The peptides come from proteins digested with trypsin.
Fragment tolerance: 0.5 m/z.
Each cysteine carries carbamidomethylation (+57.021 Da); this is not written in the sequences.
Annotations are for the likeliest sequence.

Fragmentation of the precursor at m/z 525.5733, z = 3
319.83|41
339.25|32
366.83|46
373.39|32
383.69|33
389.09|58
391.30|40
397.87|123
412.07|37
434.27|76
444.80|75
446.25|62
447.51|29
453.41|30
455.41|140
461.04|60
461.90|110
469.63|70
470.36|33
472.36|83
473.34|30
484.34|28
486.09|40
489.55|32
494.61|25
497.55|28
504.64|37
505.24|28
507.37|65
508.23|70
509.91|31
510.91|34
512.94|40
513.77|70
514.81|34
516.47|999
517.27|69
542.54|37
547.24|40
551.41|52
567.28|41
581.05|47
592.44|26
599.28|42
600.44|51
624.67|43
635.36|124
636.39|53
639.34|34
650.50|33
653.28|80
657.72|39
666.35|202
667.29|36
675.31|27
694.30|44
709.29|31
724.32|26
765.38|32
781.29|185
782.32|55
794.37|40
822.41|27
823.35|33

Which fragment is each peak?
666.35 (b6), 781.29 (y7), 455.41 (y8(2+)), 635.36 (y5-H2O), 397.87 (b7(2+)), 461.90 (b9(2+)), 653.28 (y5), 782.32 (y7 M+1), 636.39 (y5-H2O M+1), 567.28 (b5), 794.37 (b7), 667.29 (b6 M+1), 724.32 (y6)

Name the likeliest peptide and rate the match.
NDHSIVQGADFDEK
How sure: firm
Close rivals: nothing close

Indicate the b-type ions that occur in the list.
b5, b6, b7 and b9.

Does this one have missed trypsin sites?
No missed sites.